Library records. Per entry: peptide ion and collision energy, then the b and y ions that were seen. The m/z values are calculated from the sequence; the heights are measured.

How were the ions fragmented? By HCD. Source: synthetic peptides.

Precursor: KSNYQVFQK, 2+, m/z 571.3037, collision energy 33
147.113: 68 y1
216.134: 14 b2
275.171: 45 y2
311.153: 16 b5++
330.177: 9 b3
360.687: 7 b6++
422.240: 100 y3
521.308: 43 y4
621.299: 39 b5
649.367: 20 y5
720.367: 75 b6
812.430: 27 y6
867.436: 41 b7
926.473: 34 y7
995.495: 16 b8
1013.505: 86 y8

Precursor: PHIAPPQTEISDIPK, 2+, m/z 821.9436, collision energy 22
147.113: 4 y1
235.119: 53 b2
244.166: 20 y2
348.203: 25 b3
357.250: 10 y3
419.240: 72 b4
516.293: 2 b5
559.309: 1 y5
612.827: 5 y11++
643.822: 7 b12++
700.364: 5 b13++
704.888: 1 y13++
773.417: 15 y14++
902.483: 1 y8
971.495: 2 b9
1127.594: 4 y10
1224.647: 100 y11
1286.638: 13 b12
1295.684: 37 y12
1399.722: 18 b13
1408.768: 31 y13

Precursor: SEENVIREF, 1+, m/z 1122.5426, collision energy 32
217.082: 36 b2
346.124: 17 b3
451.230: 30 y3
460.167: 72 b4
559.236: 91 b5
564.314: 13 y4
672.320: 21 b6
777.425: 100 y6
828.421: 60 b7
906.468: 85 y7
957.464: 49 b8

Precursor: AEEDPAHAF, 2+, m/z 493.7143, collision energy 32
166.086: 7 y1
201.087: 93 b2
237.123: 5 y2
271.640: 27 y5++
329.153: 4 y6++
330.130: 5 b3
374.182: 51 y3
375.656: 1 b7++
445.157: 3 b4
445.219: 12 y4
542.272: 100 y5
613.246: 1 b6
657.299: 24 y6
750.305: 3 b7
786.342: 36 y7
915.384: 4 y8

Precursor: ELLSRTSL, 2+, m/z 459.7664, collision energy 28
132.102: 11 y1
219.134: 7 y2
243.134: 14 b2
320.182: 2 y3
338.703: 14 y6++
476.283: 13 y4
563.315: 100 y5
676.399: 93 y6
787.431: 2 b7
789.483: 4 y7

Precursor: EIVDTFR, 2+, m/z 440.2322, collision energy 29
175.119: 9 y1
243.134: 11 b2
319.169: 4 y5++
322.187: 9 y2
423.235: 36 y3
538.262: 100 y4
637.330: 58 y5

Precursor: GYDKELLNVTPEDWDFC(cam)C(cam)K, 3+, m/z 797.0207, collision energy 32
147.113: 9 y1
221.092: 8 b2
307.143: 20 y2
464.214: 3 b4
467.174: 28 y3
467.237: 11 b8++
516.772: 5 b9++
567.295: 20 b10++
593.257: 11 b5
614.242: 39 y4
628.739: 74 y9++
679.263: 12 y10++
706.341: 29 b6
729.269: 26 y5
819.425: 28 b7
915.349: 30 y6
933.468: 54 b8
1030.376: 39 y7
1032.536: 12 b9
1133.584: 12 b10
1159.418: 21 y8
1256.471: 100 y9
1357.519: 5 y10

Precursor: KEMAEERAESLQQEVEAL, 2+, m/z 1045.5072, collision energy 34
132.102: 17 y1
203.139: 13 y2
258.145: 10 b2
332.182: 4 y3
389.185: 7 b3
431.250: 2 y4
460.222: 5 b4
537.748: 3 b9++
560.293: 1 y5
581.264: 7 b10++
589.265: 6 b5
637.806: 12 b11++
688.351: 6 y6
701.835: 48 b12++
718.308: 3 b6
751.378: 3 y13++
765.865: 54 b13++
815.900: 3 y14++
830.386: 100 b14++
874.409: 9 b7
879.920: 35 b15++
944.441: 23 b16++
945.446: 5 b8
979.960: 12 b17++
1074.488: 19 b9
1161.521: 8 b10
1274.604: 21 b11
1372.707: 2 y12
1402.663: 21 b12
1501.749: 2 y13
1530.722: 2 b13

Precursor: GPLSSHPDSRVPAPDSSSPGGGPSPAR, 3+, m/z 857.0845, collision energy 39
155.081: 71 b2
172.108: 7 y3++
175.119: 41 y1
268.166: 12 b3
343.209: 24 y3
355.198: 7 b4
398.209: 10 y9++
517.754: 7 b10++
527.294: 26 y5
579.289: 20 b6
584.315: 10 y6
641.337: 14 y7
698.358: 26 y8
795.411: 72 y9
882.443: 15 y10
889.943: 100 y19++
936.448: 8 b19++
947.456: 11 y20++
969.475: 11 y11
995.982: 54 y21++
1056.507: 75 y12
1064.512: 6 y22++
1151.544: 12 y24++
1171.534: 7 y13
1208.086: 7 y25++
1268.587: 26 y14
1339.624: 13 y15
1436.676: 52 y16
1535.745: 6 y17

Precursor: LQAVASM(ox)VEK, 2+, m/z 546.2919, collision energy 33
147.113: 7 y1
242.150: 100 b2
276.155: 10 y2
313.187: 44 b3
375.224: 13 y3
390.202: 1 y7++
412.255: 2 b4
483.293: 1 b5
522.259: 8 y4
609.291: 24 y5
680.328: 50 y6
779.397: 30 y7
850.434: 86 y8
978.492: 4 y9

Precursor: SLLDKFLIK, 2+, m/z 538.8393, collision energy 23
147.113: 43 y1
201.123: 64 b2
260.197: 13 y2
314.207: 12 b3
373.281: 4 y3
409.245: 1 b7++
429.234: 11 b4
438.781: 100 y7++
495.323: 21 y8++
520.349: 11 y4
557.329: 3 b5
648.444: 19 y5
704.398: 5 b6
763.471: 46 y6
817.482: 21 b7
876.555: 77 y7
930.566: 30 b8